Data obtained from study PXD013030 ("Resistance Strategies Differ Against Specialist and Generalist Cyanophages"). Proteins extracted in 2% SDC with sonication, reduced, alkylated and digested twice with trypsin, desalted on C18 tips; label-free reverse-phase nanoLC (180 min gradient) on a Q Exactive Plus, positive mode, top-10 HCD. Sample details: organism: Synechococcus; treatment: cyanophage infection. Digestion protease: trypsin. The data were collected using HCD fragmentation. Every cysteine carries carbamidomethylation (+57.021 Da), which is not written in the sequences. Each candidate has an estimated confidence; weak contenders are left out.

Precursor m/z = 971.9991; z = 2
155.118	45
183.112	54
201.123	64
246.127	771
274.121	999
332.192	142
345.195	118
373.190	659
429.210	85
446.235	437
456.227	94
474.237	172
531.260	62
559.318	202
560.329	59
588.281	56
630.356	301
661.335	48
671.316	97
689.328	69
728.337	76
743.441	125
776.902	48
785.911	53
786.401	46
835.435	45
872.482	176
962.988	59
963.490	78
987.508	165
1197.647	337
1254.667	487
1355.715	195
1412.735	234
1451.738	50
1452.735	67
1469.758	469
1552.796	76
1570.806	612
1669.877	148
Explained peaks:
int. VT-H2O: 183.112
int. VT: 201.123
a2: 246.127
b2: 274.121
y3: 332.192
a3: 345.195
b3: 373.190
y4-NH3: 429.210
y4: 446.235
b4-H2O: 456.227
b4: 474.237
b5: 531.260
y5: 559.318
b6: 588.281
y6: 630.356
a7: 661.335
b7-H2O: 671.316
b7: 689.328
b8-H2O: 728.337
y7: 743.441
y16-H2O²⁺: 776.902
y16²⁺: 785.911
y17²⁺: 835.435
y8: 872.482
p-H2O²⁺: 962.988
p-NH3²⁺: 963.490
y9: 987.508
y11: 1197.647
y12: 1254.667
y13: 1355.715
y14: 1412.735
y15-H2O: 1451.738
y15-NH3: 1452.735
y15: 1469.758
y16-H2O: 1552.796
y16: 1570.806
y17: 1669.877
Assignment: CLVTGGTGPLDELAINGQK
Certainty: 0.99
Mods: only the fixed ones
Monoisotopic mass: 1941.9830 Da
Precursor mass error: +0.3 ppm
Matched intensity: 98%
Cleavages seen: 14 of 18
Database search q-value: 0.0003